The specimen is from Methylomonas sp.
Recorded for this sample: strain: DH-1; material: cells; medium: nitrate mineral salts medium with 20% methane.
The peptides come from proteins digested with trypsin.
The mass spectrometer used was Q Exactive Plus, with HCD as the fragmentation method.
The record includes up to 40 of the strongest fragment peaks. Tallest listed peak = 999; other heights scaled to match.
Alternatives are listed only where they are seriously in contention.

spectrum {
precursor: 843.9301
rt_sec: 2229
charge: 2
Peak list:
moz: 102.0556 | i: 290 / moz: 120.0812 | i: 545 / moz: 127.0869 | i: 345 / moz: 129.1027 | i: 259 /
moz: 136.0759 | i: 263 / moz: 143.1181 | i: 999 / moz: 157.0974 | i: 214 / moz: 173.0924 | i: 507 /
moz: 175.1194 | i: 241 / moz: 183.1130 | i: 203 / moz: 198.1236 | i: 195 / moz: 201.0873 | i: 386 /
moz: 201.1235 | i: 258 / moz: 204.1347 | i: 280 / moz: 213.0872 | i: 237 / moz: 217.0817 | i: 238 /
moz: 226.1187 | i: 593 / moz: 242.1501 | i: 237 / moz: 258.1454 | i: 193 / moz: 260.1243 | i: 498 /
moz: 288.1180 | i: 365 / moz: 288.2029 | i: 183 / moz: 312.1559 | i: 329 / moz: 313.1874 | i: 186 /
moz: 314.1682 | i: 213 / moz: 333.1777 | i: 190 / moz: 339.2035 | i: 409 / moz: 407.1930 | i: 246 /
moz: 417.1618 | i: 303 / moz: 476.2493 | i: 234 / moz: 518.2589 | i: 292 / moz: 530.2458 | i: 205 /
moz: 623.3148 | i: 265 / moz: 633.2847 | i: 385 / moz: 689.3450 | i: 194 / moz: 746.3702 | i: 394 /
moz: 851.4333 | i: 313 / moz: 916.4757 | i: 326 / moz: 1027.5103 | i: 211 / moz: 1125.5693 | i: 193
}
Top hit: LSEAELQAVIDNAE(cam)K - 0.60; LSEAELQAVIDNAEK(cam) - 0.10
The doubt is over which residue is modified.
Observed mass: 1685.846 Da
Explained peaks (first sequence): 746.3702 = y6; 633.2847 = y5; 288.1180 = int. SEA; 312.1559 = b3-H2O; 916.4757 = y8; 417.1618 = int. SEAE; 518.2589 = y4; 102.0556 = imm. E; 129.1027 = y1-H2O; 201.1235 = b2; 1027.5103 = y9-NH3; 530.2458 = b5; 183.1130 = b2-H2O; 333.1777 = y2; 313.1874 = int. LQA